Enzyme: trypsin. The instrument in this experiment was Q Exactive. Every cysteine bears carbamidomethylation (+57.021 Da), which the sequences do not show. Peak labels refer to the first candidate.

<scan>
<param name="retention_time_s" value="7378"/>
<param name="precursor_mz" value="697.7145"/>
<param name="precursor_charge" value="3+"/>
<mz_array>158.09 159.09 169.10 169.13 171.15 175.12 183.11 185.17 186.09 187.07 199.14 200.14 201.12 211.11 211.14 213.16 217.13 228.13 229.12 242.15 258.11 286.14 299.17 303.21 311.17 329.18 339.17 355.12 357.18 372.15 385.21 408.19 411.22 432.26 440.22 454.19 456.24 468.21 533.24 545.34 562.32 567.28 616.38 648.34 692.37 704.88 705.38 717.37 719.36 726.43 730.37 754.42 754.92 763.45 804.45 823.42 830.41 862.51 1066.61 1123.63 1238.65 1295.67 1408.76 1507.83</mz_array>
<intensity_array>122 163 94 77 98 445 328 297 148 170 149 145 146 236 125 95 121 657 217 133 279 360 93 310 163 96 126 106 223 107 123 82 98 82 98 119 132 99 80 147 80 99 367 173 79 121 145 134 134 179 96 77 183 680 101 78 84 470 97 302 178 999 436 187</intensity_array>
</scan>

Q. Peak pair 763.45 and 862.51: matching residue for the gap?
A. A residue mass of 99.07, that of valine (V), matches the observed gap of 99.06.

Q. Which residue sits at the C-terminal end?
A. It is arginine (R).

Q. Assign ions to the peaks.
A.
- y1-NH3, 158.09
- int. VV-CO, 171.15
- y1, 175.12
- int. VI-CO, 185.17
- int. NA, 186.09
- int. GE, 187.07
- int. VV, 199.14
- a2, 200.14
- int. EV-CO, 201.12
- b2-NH3, 211.11
- int. VI, 213.16
- b2, 228.13
- int. EV, 229.12
- int. AGE, 258.11
- int. GEV, 286.14
- b3, 299.17
- y2, 303.21
- b4-NH3, 339.17
- int. AGEV, 357.18
- int. NAGE, 372.15
- int. GEVV, 385.21
- y3, 432.26
- b5-NH3, 468.21
- y4, 545.34
- y10^2+, 562.32
- b6-NH3, 567.28
- y5, 616.38
- y12^2+, 648.34
- y13^2+, 704.88
- y13^2+ M+1, 705.38
- y14^2+, 754.42
- y6, 763.45
- y7, 862.51
- y9, 1066.61
- y10, 1123.63
- y11, 1238.65
- y12, 1295.67
- y13, 1408.76
- y14, 1507.83

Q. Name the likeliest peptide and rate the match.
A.
1) LNAGEVVIGDGGFVFALEKR (very strong, 99%)

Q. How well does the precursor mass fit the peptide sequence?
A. Since the calculated m/z is 697.7126, the error works out to +2.7 ppm.